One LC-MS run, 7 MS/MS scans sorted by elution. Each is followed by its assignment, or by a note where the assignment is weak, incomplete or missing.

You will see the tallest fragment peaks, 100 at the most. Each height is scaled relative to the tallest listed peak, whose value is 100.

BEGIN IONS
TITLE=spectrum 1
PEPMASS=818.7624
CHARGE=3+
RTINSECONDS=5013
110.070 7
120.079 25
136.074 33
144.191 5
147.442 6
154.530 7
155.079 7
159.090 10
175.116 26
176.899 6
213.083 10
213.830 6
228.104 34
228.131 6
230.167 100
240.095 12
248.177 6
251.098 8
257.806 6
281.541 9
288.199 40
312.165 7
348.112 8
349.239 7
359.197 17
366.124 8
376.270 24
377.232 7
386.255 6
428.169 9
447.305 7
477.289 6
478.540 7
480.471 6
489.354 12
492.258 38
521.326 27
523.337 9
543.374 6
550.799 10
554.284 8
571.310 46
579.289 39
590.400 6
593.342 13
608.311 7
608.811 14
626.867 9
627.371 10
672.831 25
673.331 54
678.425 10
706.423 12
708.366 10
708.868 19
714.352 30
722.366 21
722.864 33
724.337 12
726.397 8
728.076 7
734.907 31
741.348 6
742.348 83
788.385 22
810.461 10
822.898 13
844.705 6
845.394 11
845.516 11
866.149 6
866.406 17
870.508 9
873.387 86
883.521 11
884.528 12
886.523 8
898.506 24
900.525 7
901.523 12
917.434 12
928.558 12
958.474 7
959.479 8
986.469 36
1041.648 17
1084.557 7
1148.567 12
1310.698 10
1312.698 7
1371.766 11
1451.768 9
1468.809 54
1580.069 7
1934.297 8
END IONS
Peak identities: 120.079 [Imm-F] | 136.074 [Imm-Y] | 155.079 [internal PG] | 175.116 [y1] | 230.167 [tag ion] | 251.098 [internal SY] | 288.199 [y2] | 348.112 [internal DSY-H2O] | 349.239 [a1] | 366.124 [internal DSY] | 377.232 [b1] | 428.169 [internal PTND] | 492.258 [b2] | 521.326 [y7²⁺] | 554.284 [y5-NH3] | 571.310 [y5] | 579.289 [b3] | 714.352 [a4] | 724.337 [b4-H2O] | 726.397 [y11-NH3²⁺] | 734.907 [y11²⁺] | 742.348 [b4] | 845.394 [a5] | 873.387 [b5] | 898.506 [internal PTNDLK[TMT6plex]] | 928.558 [y6] | 958.474 [a6] | 959.479 [a6 isotope] | 986.469 [b6] | 1041.648 [y7] | 1371.766 [y10] | 1468.809 [y11]
What it could be:
#1 [TMT6plex]-FDSYMIPTNDLK[TMT6plex]PGELR (confident, 99%)
Modifications: a TMT 6/10/11-plex tag on the N-terminus and a TMT 6/10/11-plex tag on K12 | Formula: C105[13C]8H178N24[15N]2O32S | Precursor mass error: -15.3 ppm | Precursor neutral mass: 2453.265 Da

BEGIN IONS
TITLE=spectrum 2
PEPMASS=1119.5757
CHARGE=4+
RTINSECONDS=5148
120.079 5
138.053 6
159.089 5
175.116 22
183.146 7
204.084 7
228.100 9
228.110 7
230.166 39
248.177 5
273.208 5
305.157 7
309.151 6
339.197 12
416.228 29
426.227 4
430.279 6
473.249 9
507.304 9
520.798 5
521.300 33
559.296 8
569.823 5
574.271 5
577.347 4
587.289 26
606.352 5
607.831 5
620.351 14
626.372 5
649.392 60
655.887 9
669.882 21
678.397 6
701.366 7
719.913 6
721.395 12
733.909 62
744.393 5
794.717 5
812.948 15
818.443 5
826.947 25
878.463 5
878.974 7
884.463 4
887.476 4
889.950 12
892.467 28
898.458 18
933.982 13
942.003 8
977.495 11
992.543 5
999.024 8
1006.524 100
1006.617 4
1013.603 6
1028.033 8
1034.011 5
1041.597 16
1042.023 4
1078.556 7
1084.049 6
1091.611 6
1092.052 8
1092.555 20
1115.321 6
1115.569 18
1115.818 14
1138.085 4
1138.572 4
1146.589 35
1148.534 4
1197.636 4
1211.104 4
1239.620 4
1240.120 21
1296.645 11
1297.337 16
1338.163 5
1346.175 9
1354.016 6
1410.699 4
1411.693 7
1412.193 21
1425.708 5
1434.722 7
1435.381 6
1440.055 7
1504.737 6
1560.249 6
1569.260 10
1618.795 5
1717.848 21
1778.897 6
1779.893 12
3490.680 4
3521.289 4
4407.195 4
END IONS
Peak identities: 120.079 [Imm-F] | 159.089 [Imm-W] | 175.116 [y1] | 230.166 [tag ion] | 273.208 [a1] | 305.157 [y2-NH3] | 309.151 [internal PPN] | 339.197 [internal PLQ] | 416.228 [b2] | 426.227 [y11³⁺] | 473.249 [b3] | 521.300 [b6²⁺] | 559.296 [a4] | 569.823 [b7²⁺] | 587.289 [b4] | 620.351 [b8²⁺] | 626.372 [internal GNPK[TMT6plex]] | 649.392 [y5] | 669.882 [b9²⁺] | 733.909 [b10²⁺] | 744.393 [y13²⁺] | 826.947 [b11²⁺] | 889.950 [y16-NH3²⁺] | 892.467 [b12²⁺] | 898.458 [y16²⁺] | 933.982 [y17²⁺] | 942.003 [b13²⁺] | 977.495 [y18²⁺] | 999.024 [b14²⁺] | 1013.603 [a6] | 1041.597 [b6] | 1092.052 [b16²⁺] | 1092.555 [b16²⁺ isotope] | 1138.085 [y21-NH3²⁺] | 1146.589 [y21²⁺] | 1211.104 [y22²⁺] | 1239.620 [y23²⁺] | 1240.120 [y23²⁺ isotope] | 1296.645 [y24²⁺] | 1346.175 [y25²⁺] | 1411.693 [y26²⁺] | 1412.193 [y26²⁺ isotope] | 1504.737 [y27²⁺] | 1560.249 [y28-NH3²⁺] | 1778.897 [y16-NH3] | 1779.893 [y16-NH3 isotope]
What it could be:
#1 [TMT6plex]-AN[Deamidated]GNPK[TMT6plex]PTVQWMVNGEPLQSAPPNPNREVAGDTIIFR with an M+1 precursor (probable, 90%)
Modifications: a TMT 6/10/11-plex tag on the N-terminus, deamidation on N2 and a TMT 6/10/11-plex tag on K6 | Formula: C192[13C]8H315N53[15N]2O59S | Precursor neutral mass: 4474.274 Da (M+1 peak)

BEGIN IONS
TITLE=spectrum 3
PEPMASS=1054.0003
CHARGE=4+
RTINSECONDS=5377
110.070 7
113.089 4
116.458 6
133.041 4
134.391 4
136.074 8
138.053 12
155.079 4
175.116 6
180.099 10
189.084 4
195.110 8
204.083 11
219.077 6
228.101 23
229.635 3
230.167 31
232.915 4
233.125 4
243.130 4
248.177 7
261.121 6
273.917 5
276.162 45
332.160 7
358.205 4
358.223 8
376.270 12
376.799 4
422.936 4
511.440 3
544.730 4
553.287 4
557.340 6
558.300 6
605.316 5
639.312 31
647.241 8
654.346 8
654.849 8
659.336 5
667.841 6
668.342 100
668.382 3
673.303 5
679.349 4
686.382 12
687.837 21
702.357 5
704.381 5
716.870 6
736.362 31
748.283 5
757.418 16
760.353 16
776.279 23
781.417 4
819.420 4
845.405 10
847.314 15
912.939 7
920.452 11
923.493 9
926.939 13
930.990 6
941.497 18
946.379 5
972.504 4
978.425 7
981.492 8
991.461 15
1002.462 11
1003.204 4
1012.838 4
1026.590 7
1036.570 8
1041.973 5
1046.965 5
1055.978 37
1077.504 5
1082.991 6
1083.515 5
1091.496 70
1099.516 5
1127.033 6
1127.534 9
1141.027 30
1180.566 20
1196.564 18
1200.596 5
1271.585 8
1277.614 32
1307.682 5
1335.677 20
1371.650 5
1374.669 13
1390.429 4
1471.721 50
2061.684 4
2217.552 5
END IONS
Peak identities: 133.041 [Imm-C(cam)] | 136.074 [Imm-Y] | 175.116 [y1] | 195.110 [internal PP] | 219.077 [internal MS] | 230.167 [tag ion] | 261.121 [internal LM[Oxidation]] | 276.162 [y2] | 332.160 [internal LM[Oxidation]A] | 358.223 [b1] | 558.300 [b3] | 605.316 [y5] | 639.312 [y11²⁺] | 647.241 [internal PPC[Carbamidomethyl]YE] | 659.336 [b8-H2O²⁺] | 668.342 [b8²⁺] | 687.837 [y12²⁺] | 704.381 [y6] | 716.870 [b9²⁺] | 736.362 [y13²⁺] | 760.353 [b5] | 776.279 [internal PPC[Carbamidomethyl]YEE] | 845.405 [b11²⁺] | 920.452 [y8] | 926.939 [b12²⁺] | 978.425 [b7] | 991.461 [b13²⁺] | 1046.965 [b14-H2O²⁺] | 1055.978 [b14²⁺] | 1082.991 [b15-NH3²⁺] | 1083.515 [y9] | 1091.496 [b15²⁺] | 1141.027 [b16²⁺] | 1180.566 [y10] | 1277.614 [y11] | 1307.682 [a8] | 1335.677 [b8] | 1374.669 [y12] | 1471.721 [y13]
What it could be:
#1 [TMT6plex]-QAESDMSK[TMT6plex]PPC[Carbamidomethyl]YEEAVLM[Oxidation]AEPPPPYSEVLTDTR with an M+1 precursor (confident, 99%)
Modifications: a TMT 6/10/11-plex tag on the N-terminus, a TMT 6/10/11-plex tag on K8, carbamidomethylation on C11 and oxidation on M18 | Formula: C177[13C]8H289N41[15N]2O62S3 | Precursor neutral mass: 4211.972 Da (M+1 peak)

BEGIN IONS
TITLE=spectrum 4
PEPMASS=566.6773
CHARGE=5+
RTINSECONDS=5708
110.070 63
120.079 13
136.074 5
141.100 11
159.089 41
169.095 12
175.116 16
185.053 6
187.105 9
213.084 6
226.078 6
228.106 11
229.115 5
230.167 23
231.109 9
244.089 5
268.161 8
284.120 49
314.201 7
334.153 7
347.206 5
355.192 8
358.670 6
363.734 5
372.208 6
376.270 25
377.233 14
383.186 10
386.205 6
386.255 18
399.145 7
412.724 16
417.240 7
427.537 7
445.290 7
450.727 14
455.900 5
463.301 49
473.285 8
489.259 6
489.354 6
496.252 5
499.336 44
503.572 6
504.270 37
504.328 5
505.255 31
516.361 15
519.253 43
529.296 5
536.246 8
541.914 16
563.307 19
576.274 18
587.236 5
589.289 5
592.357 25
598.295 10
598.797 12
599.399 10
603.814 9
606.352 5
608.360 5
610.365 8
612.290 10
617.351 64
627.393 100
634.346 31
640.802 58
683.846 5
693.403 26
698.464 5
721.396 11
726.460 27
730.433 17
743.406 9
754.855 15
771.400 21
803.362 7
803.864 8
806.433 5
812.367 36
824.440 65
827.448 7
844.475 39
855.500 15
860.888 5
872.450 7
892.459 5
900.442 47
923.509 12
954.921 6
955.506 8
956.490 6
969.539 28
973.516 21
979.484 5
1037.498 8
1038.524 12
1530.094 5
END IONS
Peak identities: 110.070 [Imm-H] | 120.079 [Imm-F] | 141.100 [internal PA-CO] | 159.089 [Imm-W] | 169.095 [internal PA] | 213.084 [internal DP] | 229.115 [internal LD] | 230.167 [tag ion] | 231.109 [internal T[Dehydrated]F] | 284.120 [internal DPA] | 347.206 [y4²⁺] | 376.270 [y1] | 377.233 [b1] | 383.186 [internal PADV] | 386.205 [b4²⁺] | 399.145 [internal DDPA] | 412.724 [y5²⁺] | 427.537 [b8³⁺] | 445.290 [y2-H2O] | 450.727 [b5²⁺] | 463.301 [y2] | 503.572 [b10³⁺] | 519.253 [b6²⁺] | 541.914 [b11³⁺] | 563.307 [b2] | 592.357 [y3-H2O] | 603.814 [y9²⁺] | 606.352 [a3] | 610.365 [y3] | 612.290 [b7²⁺] | 634.346 [b3] | 640.802 [b8²⁺] | 693.403 [y4] | 743.406 [a4] | 754.855 [b10²⁺] | 771.400 [b4] | 803.362 [b11-H2O²⁺] | 803.864 [b11-H2O²⁺ isotope] | 806.433 [y5-H2O] | 812.367 [b11²⁺] | 824.440 [y5] | 860.888 [b12²⁺] | 872.450 [a5] | 900.442 [b5] | 923.509 [y6] | 1037.498 [b6] | 1038.524 [y7]
What it could be:
#1 [TMT6plex]-FWAHEHWGLDDPADVMT[Dehydrated]FSK[TMT6plex] (probable, 85%)
Modifications: a TMT 6/10/11-plex tag on the N-terminus, dehydration on T17 and a TMT 6/10/11-plex tag on K20 | Formula: C127[13C]8H187N29[15N]2O34S | Precursor mass error: -10.1 ppm | Precursor neutral mass: 2828.350 Da

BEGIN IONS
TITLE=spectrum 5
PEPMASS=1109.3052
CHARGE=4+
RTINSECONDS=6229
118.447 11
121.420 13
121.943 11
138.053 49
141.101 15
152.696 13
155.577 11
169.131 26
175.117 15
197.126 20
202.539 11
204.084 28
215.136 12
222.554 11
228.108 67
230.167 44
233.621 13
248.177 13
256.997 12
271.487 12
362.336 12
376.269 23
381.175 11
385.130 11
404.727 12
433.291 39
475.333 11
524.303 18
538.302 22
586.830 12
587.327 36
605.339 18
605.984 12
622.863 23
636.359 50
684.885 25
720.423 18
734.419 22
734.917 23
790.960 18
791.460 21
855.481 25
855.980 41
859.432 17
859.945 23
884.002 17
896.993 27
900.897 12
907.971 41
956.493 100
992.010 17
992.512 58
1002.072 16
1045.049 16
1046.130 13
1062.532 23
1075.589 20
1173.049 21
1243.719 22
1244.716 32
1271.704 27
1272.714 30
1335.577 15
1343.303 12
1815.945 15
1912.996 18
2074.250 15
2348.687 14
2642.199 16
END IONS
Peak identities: 230.167 [tag ion] | 376.269 [y1] | 433.291 [y2] | 538.302 [b7²⁺] | 586.830 [b8²⁺] | 587.327 [b3-H2O] | 605.339 [b3] | 636.359 [b9²⁺] | 684.885 [b10²⁺] | 734.419 [b11²⁺] | 734.917 [b11²⁺ isotope] | 790.960 [b12²⁺] | 791.460 [b12²⁺ isotope] | 855.481 [b13²⁺] | 855.980 [b13²⁺ isotope] | 859.432 [y13²⁺] | 896.993 [b14-H2O²⁺] | 907.971 [y14²⁺] | 956.493 [y15²⁺] | 992.010 [y16²⁺] | 992.512 [y16²⁺ isotope] | 1045.049 [b16²⁺] | 1062.532 [y7-NH3] | 1075.589 [b7] | 1173.049 [y19²⁺] | 1243.719 [a9] | 1244.716 [a9 isotope] | 1271.704 [b9] | 1272.714 [b9 isotope]
What it could be:
#1 [TMT6plex]-LFDRNSLPVPVLETYN[Deamidated]SC[Carbamidomethyl]DAPPPLNNLSPYRDDGK[TMT6plex] with an M+1 precursor (probable, 85%)
Modifications: a TMT 6/10/11-plex tag on the N-terminus, deamidation on N16, carbamidomethylation on C18 and a TMT 6/10/11-plex tag on K35 | Formula: C191[13C]8H308N48[15N]2O62S | Precursor neutral mass: 4433.192 Da (M+1 peak)

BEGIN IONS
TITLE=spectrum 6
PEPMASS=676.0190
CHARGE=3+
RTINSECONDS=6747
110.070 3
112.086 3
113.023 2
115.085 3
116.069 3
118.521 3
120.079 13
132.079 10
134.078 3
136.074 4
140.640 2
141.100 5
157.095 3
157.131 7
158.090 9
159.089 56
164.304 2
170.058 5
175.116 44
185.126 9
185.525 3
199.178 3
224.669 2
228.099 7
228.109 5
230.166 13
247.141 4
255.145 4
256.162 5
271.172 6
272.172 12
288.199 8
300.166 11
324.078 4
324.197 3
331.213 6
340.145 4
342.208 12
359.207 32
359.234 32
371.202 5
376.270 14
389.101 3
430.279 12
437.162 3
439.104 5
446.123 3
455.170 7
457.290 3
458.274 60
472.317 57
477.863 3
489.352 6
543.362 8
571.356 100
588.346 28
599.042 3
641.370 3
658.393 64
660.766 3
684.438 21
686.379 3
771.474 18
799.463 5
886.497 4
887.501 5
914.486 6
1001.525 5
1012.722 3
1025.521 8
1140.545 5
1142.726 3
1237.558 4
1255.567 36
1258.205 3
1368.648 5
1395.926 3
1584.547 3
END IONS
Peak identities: 112.086 [Imm-R-NH3] | 157.131 [internal IA-CO] | 158.090 [y1-NH3] | 159.089 [Imm-W] | 175.116 [y1] | 185.126 [internal IA] | 230.166 [tag ion] | 271.172 [y2-NH3] | 272.172 [internal LW-CO] | 288.199 [y2] | 300.166 [internal LW] | 331.213 [a1] | 342.208 [y3-NH3] | 359.207 [b1] | 359.234 [y3] | 371.202 [internal WIA] | 430.279 [a2] | 455.170 [internal LDED[Dehydrated]] | 458.274 [b2] | 472.317 [y4] | 543.362 [a3] | 571.356 [b3] | 641.370 [y5-NH3] | 658.393 [y5] | 684.438 [b4] | 771.474 [y6] | 799.463 [b5] | 886.497 [y7] | 1001.525 [y8] | 1025.521 [b7] | 1140.545 [b8] | 1237.558 [b9-H2O] | 1255.567 [b9] | 1368.648 [b10]
What it could be:
#1 [TMT6plex]-EVLLDED[Dehydrated]DDLWIALR (possible, 55%)
#2 [TMT6plex]-EVLLDE[Dehydrated]DDDLWIALR (unlikely, 30%)
Positional isomers that this scan does not fully resolve.
Precursor neutral mass: 2025.035 Da

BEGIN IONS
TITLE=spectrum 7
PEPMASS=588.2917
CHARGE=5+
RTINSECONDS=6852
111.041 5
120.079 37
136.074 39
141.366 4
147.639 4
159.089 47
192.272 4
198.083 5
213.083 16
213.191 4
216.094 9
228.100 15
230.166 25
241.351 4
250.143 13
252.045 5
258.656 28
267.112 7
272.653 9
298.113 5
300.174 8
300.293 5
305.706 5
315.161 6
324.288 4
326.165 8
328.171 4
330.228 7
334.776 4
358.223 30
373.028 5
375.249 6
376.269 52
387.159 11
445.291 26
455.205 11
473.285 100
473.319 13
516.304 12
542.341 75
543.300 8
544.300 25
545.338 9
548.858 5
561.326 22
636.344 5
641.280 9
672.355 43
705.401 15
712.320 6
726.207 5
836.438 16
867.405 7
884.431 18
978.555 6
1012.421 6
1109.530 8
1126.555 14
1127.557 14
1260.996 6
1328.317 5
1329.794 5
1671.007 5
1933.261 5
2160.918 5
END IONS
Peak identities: 120.079 [Imm-F] | 136.074 [Imm-Y] | 159.089 [Imm-W] | 198.083 [internal SGA-H2O] | 213.083 [internal PD] | 216.094 [internal SGA] | 230.166 [tag ion] | 315.161 [internal SGAV] | 326.165 [internal PDI] | 330.228 [a1] | 358.223 [b1] | 376.269 [y1] | 387.159 [internal EWA] | 445.291 [y2] | 455.205 [internal PDIE] | 516.304 [a2] | 542.341 [y3] | 544.300 [b2] | 641.280 [internal PDIEW] | 672.355 [b3] | 705.401 [y4] | 712.320 [internal PDIEWA] | 836.438 [y5] | 867.405 [b5-NH3] | 884.431 [b5] | 1109.530 [b7-NH3] | 1126.555 [b7] | 1127.557 [b7 isotope]
What it could be:
#1 [TMT6plex]-QWQPDIEWAEQFSGAVMYPS[Dehydrated]K[TMT6plex] (probable, 90%)
Modifications: a TMT 6/10/11-plex tag on the N-terminus, dehydration on S20 and a TMT 6/10/11-plex tag on K21 | Formula: C131[13C]8H199N29[15N]2O37S | Precursor mass error: -12.0 ppm | Precursor neutral mass: 2936.422 Da

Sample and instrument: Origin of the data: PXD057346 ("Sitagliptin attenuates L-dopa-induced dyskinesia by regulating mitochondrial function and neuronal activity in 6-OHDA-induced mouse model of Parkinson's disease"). The biological source of the sample is Mus musculus. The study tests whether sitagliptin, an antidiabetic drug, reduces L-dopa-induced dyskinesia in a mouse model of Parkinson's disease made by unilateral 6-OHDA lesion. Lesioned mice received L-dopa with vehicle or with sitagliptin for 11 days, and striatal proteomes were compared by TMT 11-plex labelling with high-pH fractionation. Experimental condition: run type: fraction series; material: striatum; mixed conditions: vehicle + L-dopa and sitagliptin + L-dopa; fraction: fraction 09. Proteins were digested with trypsin. Instrument: Orbitrap Exploris 240 (fragmentation by HCD).